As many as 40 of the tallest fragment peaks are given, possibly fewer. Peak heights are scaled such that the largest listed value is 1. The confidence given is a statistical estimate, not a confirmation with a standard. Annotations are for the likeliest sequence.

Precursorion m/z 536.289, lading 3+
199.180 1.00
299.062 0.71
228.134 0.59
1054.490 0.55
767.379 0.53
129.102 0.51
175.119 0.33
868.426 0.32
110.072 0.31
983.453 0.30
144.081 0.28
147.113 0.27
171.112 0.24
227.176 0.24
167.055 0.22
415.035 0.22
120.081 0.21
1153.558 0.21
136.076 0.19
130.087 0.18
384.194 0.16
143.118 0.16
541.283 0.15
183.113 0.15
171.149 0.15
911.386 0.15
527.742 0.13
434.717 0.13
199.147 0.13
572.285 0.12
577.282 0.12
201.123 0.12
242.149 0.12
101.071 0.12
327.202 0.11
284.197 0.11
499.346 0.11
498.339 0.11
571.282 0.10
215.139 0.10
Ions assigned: 175.119 y1+ +R, 541.283 y4+ +HTQ, 767.379 y6+ +PE, 384.194 y6++, 868.426 y7+ +T, 434.717 y7++, 983.453 y8+ +D, 1054.490 y9+ +A, 1153.558 y10+ +V, 577.282 y10++, 227.176 b2+ +II, 284.197 b3+ +G, 199.180 a2+, 143.118 int IG-CO, 171.112 int IG, 228.134 int GAV, 242.149 int IGA, 327.202 int GAVV, 101.071 imm Q, 110.072 imm H
Peptide call: IIGAVVADTPEHTQR
Chance of being right: 99%
Chemical formula: C69H115N21O23
Calculated monoisotopic mass: 1605.8475 Da
Share of listed intensity explained: 58%
Backbone bonds with an ion: 9 of 14
Source protein: Xanthine dehydrogenase/oxidase (XDH, P47989)
Position in protein: 667-681
Order taken from the database: A4-V5, P10-E11, H12-Q14

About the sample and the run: Species of origin: Homo sapiens. Sample conditions: material: liver tissue; method: LC-MS/MS, Q Exactive HF. The method of fragmentation was HCD.